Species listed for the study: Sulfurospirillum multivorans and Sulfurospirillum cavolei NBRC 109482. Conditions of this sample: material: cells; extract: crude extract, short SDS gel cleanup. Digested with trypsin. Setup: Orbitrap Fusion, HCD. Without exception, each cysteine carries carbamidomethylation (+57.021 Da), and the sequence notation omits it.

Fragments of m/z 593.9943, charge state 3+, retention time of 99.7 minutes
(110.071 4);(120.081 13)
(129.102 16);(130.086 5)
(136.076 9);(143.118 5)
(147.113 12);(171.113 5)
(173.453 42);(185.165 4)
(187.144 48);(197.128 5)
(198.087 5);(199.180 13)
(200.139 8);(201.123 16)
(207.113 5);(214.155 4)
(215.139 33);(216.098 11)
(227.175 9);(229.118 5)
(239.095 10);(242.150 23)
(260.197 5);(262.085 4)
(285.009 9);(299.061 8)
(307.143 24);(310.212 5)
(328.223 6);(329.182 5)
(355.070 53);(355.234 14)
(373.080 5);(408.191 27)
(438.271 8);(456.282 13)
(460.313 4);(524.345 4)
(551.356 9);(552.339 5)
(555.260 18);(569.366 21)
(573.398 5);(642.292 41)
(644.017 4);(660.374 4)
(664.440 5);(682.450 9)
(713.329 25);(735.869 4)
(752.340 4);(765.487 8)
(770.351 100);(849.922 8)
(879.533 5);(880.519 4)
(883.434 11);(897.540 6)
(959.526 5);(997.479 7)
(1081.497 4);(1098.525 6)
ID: TLLQLLTNLGASFTCK
Assignment confidence: 0.99
Not ruled out: -
Mods: only the fixed ones | Chemical formula: C79H134N20O24S | Calculated monoisotopic mass: 1778.9601 Da | Error: +0.6 ppm | Backbone bonds with an ion: 14 of 15 | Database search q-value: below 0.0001 | Source protein: UDP-N-acetylglucosamine 1-carboxyvinyltransferase (murA, A0AA86ANM3) | Precursor neutral mass: 1778.961 Da | Residues the ladder does not order: T1-L2
Annotated peaks:
(110.071 4) ?;(120.081 13) Imm-F
(129.102 16) y(1)-H2O;(130.086 5) y(1)-NH3
(136.076 9) ?;(143.118 5) int(LG-CO)
(147.113 12) y(1);(171.113 5) int(LG)
(173.453 42) ?;(185.165 4) ?
(187.144 48) a(2);(197.128 5) b(2)-H2O
(198.087 5) int(TN-H2O);(199.180 13) int(LL-CO)
(200.139 8) ?;(201.123 16) ?
(207.113 5) ?;(214.155 4) int(LQ-CO)
(215.139 33) b(2);(216.098 11) int(TN)
(227.175 9) int(LL);(229.118 5) ?
(239.095 10) ?;(242.150 23) int(LQ)
(260.197 5) ?;(262.085 4) int(TC)
(285.009 9) ?;(299.061 8) ?
(307.143 24) y(2);(310.212 5) b(3)-H2O
(328.223 6) b(3);(329.182 5) int(LTN)
(355.070 53) ?;(355.234 14) int(LLQ)
(373.080 5) ?;(408.191 27) y(3)
(438.271 8) b(4)-H2O;(456.282 13) b(4)
(460.313 4) ?;(524.345 4) ?
(551.356 9) b(5)-H2O;(552.339 5) b(5)-NH3
(555.260 18) y(4);(569.366 21) b(5)
(573.398 5) ?;(642.292 41) y(5)
(644.017 4) ?;(660.374 4) ?
(664.440 5) b(6)-H2O;(682.450 9) b(6)
(713.329 25) y(6);(735.869 4) ?
(752.340 4) y(7)-H2O;(765.487 8) b(7)-H2O
(770.351 100) y(7);(849.922 8) ?
(879.533 5) b(8)-H2O;(880.519 4) b(8)-NH3
(883.434 11) y(8);(897.540 6) b(8)
(959.526 5) ?;(997.479 7) y(9)
(1081.497 4) y(10)-NH3;(1098.525 6) y(10)